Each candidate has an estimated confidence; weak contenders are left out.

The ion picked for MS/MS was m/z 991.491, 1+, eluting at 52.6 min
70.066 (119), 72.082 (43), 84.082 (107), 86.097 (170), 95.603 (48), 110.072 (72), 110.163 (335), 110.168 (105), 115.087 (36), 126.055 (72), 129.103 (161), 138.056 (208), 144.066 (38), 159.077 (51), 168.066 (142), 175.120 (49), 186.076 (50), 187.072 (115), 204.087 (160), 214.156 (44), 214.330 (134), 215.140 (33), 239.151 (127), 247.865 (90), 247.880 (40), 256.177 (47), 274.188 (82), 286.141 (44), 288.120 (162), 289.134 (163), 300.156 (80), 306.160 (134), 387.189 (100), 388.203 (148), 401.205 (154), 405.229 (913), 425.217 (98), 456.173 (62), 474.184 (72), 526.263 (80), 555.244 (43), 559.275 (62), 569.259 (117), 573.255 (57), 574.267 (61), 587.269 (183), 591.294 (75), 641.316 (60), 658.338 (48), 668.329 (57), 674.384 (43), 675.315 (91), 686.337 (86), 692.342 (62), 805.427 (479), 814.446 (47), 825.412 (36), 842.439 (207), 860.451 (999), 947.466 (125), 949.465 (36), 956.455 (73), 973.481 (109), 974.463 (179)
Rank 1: GEITGEVRM (confidence 0.60); GELTGEVRM (confidence 0.40)
These differ only by I and L, which have the same mass.
Precursor neutral mass: 990.484 Da
Peak assignments, taking the likeliest candidate: 72.08 = imm. V, 86.10 = imm. L/I, 159.08 = a2, 187.07 = b2, 215.14 = int. IT, 256.18 = int. VR, 286.14 = int. GEV, 288.12 = int. TGE, 300.16 = b3, 306.16 = y2, 387.19 = int. TGEV, 401.21 = b4, 405.23 = y3, 559.28 = a6, 569.26 = b6-18, 574.27 = y5-17, 587.27 = b6, 591.29 = y5, 658.34 = a7, 668.33 = b7-18, 675.32 = y6-17, 686.34 = b7, 692.34 = y6, 805.43 = y7, 814.45 = a8, 825.41 = b8-17, 842.44 = b8, 973.48 = precursor-18, 974.46 = precursor-17

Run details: Sample organism: Homo sapiens. Recorded for this sample: strain: HAP1; material: cultured cells; extract: HLA class I immunopeptides (W6/32 immunoprecipitation). No enzymatic digestion preceded the measurement of these peptides. Note that the data were acquired on Q Exactive HF with HCD fragmentation.